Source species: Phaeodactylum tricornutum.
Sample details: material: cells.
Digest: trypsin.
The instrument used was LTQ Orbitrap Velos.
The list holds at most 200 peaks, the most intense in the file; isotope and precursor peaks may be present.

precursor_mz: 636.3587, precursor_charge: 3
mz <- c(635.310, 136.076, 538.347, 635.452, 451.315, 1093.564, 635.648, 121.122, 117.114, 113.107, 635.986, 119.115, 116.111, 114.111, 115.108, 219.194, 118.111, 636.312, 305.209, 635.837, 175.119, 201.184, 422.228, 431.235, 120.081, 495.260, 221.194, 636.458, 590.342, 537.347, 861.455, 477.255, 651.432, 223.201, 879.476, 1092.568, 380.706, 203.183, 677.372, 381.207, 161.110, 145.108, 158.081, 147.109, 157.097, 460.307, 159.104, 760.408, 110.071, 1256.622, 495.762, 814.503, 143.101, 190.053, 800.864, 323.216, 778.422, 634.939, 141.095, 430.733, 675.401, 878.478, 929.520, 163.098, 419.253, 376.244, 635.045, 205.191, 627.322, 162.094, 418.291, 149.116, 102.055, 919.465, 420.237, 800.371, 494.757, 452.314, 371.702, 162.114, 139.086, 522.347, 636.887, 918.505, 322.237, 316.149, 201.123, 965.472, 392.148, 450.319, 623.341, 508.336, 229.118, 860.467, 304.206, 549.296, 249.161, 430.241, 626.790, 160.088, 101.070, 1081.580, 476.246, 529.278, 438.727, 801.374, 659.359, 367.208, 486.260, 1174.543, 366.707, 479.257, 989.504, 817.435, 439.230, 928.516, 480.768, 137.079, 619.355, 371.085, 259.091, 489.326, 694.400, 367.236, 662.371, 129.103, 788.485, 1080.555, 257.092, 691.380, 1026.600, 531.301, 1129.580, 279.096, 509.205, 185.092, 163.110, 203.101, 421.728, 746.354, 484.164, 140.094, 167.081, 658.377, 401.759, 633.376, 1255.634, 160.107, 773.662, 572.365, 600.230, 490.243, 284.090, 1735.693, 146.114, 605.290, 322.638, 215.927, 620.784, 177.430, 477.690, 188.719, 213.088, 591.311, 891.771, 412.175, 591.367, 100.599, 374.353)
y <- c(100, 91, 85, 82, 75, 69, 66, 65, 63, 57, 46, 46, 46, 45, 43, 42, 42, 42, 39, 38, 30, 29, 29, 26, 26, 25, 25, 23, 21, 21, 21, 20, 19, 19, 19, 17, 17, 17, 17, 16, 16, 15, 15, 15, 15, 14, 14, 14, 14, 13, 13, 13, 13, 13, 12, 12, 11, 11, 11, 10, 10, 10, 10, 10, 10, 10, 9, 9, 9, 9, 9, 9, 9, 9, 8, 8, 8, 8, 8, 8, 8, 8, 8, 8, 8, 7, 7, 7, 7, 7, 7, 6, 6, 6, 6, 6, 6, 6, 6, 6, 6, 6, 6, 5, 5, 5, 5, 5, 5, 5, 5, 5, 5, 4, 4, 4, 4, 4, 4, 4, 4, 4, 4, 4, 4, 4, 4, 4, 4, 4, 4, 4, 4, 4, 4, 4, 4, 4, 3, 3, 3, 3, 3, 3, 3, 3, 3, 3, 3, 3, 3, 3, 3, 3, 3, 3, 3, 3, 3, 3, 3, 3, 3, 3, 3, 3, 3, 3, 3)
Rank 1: (itraq8)-GDISTTVDYISK(itraq8)
Match confidence: high, 99%
PTMs: an iTRAQ 8-plex tag on the N-terminus and an iTRAQ 8-plex tag on K12
Molecular formula: C70[13C]14H139N19[15N]2O28
Calculated mass: 1906.0509 Da
Error: +1.8 ppm
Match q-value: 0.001
Organism: Phaeodactylum tricornutum
Residues whose order the peaks leave open: G1-D2
Peak assignments: Imm-Y = 136.08, y2+ = 538.35, y1+ = 451.32, b8+ = 1093.56, reporter = 121.12, reporter = 117.11, reporter = 113.11, reporter = 119.12, reporter = 116.11, reporter = 114.11, reporter = 115.11, reporter = 118.11, whole tag = 305.21, b3+ = 590.34, b6-H2O+ = 861.46, b2+ = 477.26, y3+ = 651.43, b6+ = 879.48, b4+ = 677.37, b5-H2O+ = 760.41, b9+ = 1256.62, y4+ = 814.50, b5+ = 778.42, y5+ = 929.52, y1+ 13C = 452.31, internal DIS = 316.15, y9++ = 659.36, Imm-Y 13C = 137.08